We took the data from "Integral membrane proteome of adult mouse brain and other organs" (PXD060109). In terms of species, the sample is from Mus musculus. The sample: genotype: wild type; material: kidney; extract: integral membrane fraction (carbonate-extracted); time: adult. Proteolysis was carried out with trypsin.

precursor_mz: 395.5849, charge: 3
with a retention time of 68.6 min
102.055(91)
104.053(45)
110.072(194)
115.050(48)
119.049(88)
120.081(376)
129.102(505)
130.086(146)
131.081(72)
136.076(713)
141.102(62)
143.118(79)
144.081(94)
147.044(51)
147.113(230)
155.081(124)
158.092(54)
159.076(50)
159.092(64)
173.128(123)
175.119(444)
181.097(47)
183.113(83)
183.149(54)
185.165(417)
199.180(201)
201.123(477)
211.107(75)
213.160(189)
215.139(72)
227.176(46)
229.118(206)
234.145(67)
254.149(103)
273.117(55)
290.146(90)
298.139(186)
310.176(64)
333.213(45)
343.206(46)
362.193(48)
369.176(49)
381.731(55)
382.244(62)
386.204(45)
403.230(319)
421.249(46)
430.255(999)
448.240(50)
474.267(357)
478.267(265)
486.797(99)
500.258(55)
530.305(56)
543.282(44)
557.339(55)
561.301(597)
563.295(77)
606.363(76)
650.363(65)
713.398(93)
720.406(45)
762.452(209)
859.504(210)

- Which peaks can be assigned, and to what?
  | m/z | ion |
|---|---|
| 129.102 | y1-H2O |
| 130.086 | y1-NH3 |
| 136.076 | Y immonium |
| 147.113 | y1 |
| 185.165 | a2 |
| 213.160 | b2 |
| 254.149 | internal PGV |
| 310.176 | y2 |
| 381.731 | y7^2+ |
| 382.244 | internal PGVK |
| 430.255 | y8^2+ |
| 478.267 | y4 |
| 486.797 | y9^2+ |
| 606.363 | y5 |
| 762.452 | y7 |
| 859.504 | y8 |

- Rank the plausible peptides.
  #1 VLLPGVKPAYK	confident, 99%

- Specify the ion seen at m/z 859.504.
  For m/z 859.504, the assignment is y8: the last 8 residues (PGVKPAYK), charge 1+.